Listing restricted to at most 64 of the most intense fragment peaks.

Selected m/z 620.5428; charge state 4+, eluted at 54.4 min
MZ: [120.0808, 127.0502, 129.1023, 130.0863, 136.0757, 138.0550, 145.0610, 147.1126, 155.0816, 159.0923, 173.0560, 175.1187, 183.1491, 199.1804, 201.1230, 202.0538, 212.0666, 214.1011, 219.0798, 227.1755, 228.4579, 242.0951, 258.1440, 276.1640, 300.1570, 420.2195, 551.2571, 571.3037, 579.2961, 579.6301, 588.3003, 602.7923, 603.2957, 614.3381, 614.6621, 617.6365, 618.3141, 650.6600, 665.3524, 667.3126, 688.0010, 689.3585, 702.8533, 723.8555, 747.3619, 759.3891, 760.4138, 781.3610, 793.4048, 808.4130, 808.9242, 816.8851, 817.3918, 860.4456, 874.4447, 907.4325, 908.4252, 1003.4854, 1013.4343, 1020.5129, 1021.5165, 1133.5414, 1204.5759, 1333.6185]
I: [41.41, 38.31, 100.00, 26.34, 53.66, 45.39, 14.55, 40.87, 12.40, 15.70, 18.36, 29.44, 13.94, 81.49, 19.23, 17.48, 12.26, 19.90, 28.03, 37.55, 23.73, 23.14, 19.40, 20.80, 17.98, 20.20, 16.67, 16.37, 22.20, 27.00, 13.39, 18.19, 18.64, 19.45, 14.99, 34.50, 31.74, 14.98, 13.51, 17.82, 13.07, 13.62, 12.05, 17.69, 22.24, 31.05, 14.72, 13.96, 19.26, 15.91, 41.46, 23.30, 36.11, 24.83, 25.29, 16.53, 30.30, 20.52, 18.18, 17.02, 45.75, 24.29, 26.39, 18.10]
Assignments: y1 +K (147.1126) | y5 (689.3585) | y7 +GQ (874.4447) | y8 +E (1003.4854) | y14+++ (579.2961) | y15+++ +D (617.6365) | y16+++ +V (650.6600) | b2 +GD (173.0560) | y1-H2O (129.1023) | y1-NH3 (130.0863) | y2-H2O (258.1440) | a2 (145.0610) | immonium Y (136.0757) | immonium W (159.0923) | y14+++ M+1 (579.6301)
Candidate peptides: {"GDNNEVDDRGLYKEGQNWLEK": "fairly confident, 90%"}
Chemical formula: C105H159N31O39 | Calculated monoisotopic mass: 2478.1411 Da | Matched intensity: 28% | Bonds covered: 8 of 20 | Neutral mass: 2478.142 Da
Likely co-fragmented peptide: AM(+15.99)LDQLMGTSR, 2+, precursor 619.80. Ions: y1 (175.1187) | b2 (219.0798) | y4 (420.2195) | y5 (551.2571) | y8 (907.4325) | y9 (1020.5129)

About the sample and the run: Sample source (organism): Homo sapiens. Conditions of this sample: strain: HEK-293T; material: nuclear extract; extract: mNeonGreen-Trap immunoprecipitation. The protease used was trypsin. Measured on Orbitrap Exploris 480 (HCD).